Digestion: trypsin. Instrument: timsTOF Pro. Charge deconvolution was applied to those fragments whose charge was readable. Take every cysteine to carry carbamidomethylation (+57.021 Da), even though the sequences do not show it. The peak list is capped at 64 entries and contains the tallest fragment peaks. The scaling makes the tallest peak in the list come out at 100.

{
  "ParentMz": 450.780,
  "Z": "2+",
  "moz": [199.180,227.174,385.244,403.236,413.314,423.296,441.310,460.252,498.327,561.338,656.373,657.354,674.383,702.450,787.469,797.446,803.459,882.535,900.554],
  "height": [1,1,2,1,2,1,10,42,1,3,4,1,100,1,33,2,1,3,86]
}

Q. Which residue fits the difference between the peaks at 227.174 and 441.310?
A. The separation is 214.136, consistent with lysine (K) with hydroxyisobutyrylation at residue mass 214.132.

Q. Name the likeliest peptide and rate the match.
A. LLK[+86.0368]GIDR
ID confidence: highly likely

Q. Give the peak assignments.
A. 199.180 [a2], 227.174 [b2], 385.244 [internal LK[+86.0368]G], 403.236 [y3], 413.314 [a3], 423.296 [b3-H2O], 441.310 [b3], 460.252 [y4], 498.327 [b4], 656.373 [y5-H2O], 657.354 [y5-NH3], 674.383 [y5], 787.469 [y6], 900.554 [precursor]